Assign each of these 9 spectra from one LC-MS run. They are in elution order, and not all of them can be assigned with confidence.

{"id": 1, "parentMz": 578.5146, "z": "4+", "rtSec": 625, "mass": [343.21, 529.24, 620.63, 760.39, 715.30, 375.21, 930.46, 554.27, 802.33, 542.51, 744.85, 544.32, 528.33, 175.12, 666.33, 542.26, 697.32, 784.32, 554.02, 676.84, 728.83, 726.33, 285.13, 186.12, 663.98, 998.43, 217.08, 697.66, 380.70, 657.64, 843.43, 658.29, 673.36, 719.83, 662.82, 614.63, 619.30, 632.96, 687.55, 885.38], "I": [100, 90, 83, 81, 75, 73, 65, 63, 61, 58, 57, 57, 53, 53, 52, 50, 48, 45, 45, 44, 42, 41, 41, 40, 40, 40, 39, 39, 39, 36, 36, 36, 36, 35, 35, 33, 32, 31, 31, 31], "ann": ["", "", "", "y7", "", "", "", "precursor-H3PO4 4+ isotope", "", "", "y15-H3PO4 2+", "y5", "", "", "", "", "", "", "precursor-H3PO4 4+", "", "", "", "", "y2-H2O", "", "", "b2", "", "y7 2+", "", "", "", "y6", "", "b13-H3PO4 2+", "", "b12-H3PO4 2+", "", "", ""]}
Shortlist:
1. SESHRKS[Phospho]LGSGESESESRPGK | tentative
2. SESHRKSLGS[Phospho]GESESESRPGK | speculative
3. SES[Phospho]HRKSLGSGESESESRPGK | speculative

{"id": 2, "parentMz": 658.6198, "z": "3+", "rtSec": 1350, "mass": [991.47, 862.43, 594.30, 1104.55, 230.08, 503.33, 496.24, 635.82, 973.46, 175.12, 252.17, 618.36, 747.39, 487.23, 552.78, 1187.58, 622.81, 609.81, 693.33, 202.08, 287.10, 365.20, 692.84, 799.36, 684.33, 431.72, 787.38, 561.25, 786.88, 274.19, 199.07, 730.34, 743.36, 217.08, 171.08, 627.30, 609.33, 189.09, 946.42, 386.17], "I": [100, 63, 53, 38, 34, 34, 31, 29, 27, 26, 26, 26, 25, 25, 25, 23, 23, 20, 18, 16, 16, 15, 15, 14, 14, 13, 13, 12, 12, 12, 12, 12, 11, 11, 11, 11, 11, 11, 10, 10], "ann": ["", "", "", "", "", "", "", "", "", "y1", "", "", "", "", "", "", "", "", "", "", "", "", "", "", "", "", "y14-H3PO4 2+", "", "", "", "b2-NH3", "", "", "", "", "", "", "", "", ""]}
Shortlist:
1. QSSKNLLSC[Carbamidomethyl]ENS[Phospho]DQGAR | speculative
2. QSSKNLLS[Phospho]C[Carbamidomethyl]ENSDQGAR | speculative

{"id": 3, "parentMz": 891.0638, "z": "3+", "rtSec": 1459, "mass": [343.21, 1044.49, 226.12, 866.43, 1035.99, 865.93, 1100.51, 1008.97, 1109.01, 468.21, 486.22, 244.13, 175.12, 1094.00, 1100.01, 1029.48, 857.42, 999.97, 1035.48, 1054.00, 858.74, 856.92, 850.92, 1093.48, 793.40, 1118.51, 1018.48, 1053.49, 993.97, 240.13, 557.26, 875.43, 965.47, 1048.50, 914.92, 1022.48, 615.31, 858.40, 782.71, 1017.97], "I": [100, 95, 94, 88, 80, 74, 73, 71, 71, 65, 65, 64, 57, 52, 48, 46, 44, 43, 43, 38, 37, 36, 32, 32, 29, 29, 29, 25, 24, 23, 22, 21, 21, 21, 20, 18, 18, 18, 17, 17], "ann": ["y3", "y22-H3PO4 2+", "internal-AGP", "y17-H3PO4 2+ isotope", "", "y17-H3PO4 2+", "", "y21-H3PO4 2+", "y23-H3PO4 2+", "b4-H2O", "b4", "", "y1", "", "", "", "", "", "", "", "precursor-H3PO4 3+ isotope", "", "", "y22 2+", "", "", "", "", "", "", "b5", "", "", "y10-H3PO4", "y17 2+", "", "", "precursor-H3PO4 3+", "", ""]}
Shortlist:
1. [Acetyl]-ADKEAGGGDAGPRETAPTSTYSS[Phospho]PAR | tentative
2. [Acetyl]-ADKEAGGGDAGPRETAPTSTYS[Phospho]SPAR | speculative
3. [Acetyl]-ADKEAGGGDAGPRETAPTS[Phospho]TYSSPAR | speculative
4. [Acetyl]-ADKEAGGGDAGPRETAPTST[Phospho]YSSPAR | speculative

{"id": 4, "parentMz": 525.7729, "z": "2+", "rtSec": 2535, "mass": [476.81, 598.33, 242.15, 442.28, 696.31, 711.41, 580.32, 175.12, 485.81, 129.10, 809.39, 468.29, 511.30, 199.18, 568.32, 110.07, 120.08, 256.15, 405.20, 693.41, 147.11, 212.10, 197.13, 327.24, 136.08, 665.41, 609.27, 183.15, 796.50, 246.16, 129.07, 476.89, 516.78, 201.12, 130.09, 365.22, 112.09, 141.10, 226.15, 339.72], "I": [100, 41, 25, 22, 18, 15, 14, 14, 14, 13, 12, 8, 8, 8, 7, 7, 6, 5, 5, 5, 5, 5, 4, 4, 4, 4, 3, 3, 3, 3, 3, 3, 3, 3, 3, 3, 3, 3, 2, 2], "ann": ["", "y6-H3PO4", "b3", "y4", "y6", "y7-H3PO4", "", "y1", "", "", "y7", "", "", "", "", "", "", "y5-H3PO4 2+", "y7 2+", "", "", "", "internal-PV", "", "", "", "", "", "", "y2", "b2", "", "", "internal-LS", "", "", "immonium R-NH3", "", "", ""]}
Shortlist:
1. AGLLSS[Phospho]PVAR | firm

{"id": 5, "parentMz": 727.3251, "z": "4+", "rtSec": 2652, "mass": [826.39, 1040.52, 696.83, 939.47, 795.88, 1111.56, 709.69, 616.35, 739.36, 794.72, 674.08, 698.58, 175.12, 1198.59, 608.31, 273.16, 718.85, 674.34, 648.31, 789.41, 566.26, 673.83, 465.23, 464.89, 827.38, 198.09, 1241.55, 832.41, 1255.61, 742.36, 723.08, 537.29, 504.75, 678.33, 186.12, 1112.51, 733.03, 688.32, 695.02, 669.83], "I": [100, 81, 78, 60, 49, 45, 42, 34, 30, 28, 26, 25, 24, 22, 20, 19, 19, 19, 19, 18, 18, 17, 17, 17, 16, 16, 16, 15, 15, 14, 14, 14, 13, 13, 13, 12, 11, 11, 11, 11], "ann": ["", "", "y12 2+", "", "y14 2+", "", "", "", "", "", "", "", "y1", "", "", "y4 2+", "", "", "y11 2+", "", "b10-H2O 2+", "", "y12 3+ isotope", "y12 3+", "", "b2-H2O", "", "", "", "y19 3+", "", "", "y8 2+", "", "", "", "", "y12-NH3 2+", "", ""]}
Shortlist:
1. QSLGES[Phospho]PRTLS[Phospho]PTPSAEGYQDVRDR | speculative
2. QS[Phospho]LGES[Phospho]PRTLSPTPSAEGYQDVRDR | speculative
3. QS[Phospho]LGESPRTLS[Phospho]PTPSAEGYQDVRDR | speculative
4. QSLGES[Phospho]PRT[Phospho]LSPTPSAEGYQDVRDR | speculative
Probably co-isolated: AGAGSATLSMAYAGAR, 2+, precursor 727.86. Ions: y6 = 608.31 | y7 = 739.36 | y8 = 826.39 | y9 = 939.47 | y10 = 1040.52 | y11 = 1111.56 | y12 = 1198.59 | y13 = 1255.61

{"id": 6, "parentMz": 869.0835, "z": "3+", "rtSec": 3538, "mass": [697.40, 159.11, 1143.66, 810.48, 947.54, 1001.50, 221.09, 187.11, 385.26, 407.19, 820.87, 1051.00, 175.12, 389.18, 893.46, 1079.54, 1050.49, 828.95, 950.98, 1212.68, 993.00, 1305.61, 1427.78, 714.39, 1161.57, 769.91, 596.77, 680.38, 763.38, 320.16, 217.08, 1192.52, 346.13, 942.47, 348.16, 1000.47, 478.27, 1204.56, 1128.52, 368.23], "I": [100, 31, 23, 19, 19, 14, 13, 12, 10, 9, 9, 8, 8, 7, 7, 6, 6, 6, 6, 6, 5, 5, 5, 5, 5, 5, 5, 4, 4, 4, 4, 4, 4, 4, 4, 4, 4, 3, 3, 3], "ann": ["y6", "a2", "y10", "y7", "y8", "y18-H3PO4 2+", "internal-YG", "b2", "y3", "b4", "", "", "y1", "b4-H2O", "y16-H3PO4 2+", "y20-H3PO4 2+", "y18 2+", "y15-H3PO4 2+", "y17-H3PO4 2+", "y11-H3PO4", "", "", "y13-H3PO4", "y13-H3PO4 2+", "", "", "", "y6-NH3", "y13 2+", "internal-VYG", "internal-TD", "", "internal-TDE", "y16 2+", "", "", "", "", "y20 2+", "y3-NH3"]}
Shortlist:
1. SVYGVTDETQSQS[Phospho]PVHIPSQPIR | good

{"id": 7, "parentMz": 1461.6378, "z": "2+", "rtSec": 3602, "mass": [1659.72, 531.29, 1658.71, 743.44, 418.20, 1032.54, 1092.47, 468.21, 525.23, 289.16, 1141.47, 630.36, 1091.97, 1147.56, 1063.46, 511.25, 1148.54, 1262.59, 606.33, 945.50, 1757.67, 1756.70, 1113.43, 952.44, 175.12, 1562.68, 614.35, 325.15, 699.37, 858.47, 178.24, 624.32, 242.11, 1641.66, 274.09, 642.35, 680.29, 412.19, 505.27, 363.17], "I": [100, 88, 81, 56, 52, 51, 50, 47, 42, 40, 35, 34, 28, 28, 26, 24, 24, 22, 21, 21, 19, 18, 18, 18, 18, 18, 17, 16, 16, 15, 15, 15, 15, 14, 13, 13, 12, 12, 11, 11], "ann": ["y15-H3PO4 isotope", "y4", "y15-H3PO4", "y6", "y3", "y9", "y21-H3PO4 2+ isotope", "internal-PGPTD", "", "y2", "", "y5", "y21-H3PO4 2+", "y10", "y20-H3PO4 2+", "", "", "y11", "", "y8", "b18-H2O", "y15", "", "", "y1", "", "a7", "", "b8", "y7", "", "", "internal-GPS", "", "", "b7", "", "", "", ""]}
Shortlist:
1. LTGPSSVGPGPTDPDS[Phospho]DDDSSDLVIENR | firm

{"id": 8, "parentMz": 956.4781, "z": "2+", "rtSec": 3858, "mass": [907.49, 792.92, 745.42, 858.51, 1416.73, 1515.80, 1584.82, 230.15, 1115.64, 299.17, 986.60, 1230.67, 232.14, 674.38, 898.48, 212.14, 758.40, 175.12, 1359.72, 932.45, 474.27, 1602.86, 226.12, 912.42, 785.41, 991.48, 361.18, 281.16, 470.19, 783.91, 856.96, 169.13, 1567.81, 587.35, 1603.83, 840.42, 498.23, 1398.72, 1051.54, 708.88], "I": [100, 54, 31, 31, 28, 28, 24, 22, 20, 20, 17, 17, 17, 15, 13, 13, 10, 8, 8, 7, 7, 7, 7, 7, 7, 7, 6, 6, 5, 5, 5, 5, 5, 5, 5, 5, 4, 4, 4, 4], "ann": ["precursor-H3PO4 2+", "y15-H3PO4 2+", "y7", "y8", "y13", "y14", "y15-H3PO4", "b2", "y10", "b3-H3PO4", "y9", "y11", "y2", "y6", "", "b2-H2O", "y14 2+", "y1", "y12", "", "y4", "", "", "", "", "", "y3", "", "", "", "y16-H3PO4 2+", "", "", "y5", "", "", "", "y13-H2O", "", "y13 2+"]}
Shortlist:
1. TKS[Phospho]VGEDEKLASLLEGR | firm

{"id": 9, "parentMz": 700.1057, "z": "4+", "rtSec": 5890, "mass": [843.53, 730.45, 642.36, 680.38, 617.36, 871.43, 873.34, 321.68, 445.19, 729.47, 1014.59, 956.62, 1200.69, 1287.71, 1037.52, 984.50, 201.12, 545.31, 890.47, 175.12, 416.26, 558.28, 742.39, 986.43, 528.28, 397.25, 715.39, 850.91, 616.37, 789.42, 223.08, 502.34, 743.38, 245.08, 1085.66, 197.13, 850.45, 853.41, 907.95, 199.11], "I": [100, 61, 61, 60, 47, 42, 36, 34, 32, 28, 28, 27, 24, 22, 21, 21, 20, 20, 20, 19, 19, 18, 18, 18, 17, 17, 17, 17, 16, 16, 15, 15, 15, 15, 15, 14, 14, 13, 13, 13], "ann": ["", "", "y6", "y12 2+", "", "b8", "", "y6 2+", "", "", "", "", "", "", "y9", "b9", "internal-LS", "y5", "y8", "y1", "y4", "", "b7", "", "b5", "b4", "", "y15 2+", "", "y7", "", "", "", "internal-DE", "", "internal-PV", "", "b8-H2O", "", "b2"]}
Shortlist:
1. TPVVMVDEILSSS[Phospho]PPKFTFPEAGLR | tentative
2. TPVVMVDEILS[Phospho]SSPPKFTFPEAGLR | speculative
3. TPVVMVDEILSS[Phospho]SPPKFTFPEAGLR | speculative

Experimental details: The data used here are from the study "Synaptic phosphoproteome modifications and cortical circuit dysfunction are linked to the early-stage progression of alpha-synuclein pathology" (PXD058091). Organism: Mus musculus. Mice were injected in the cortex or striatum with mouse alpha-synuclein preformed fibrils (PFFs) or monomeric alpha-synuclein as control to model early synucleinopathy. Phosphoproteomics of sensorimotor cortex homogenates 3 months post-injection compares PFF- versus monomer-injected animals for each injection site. Recorded for this sample: strain: C57; material: sensorimotor cortex homogenate; treatment: monomeric alpha-synuclein (control); time: 3 months post-injection; extract: phosphopeptide enrichment (PolyMAC). The sample was digested using trypsin. Note that the data were acquired on Orbitrap Fusion Lumos with HCD fragmentation.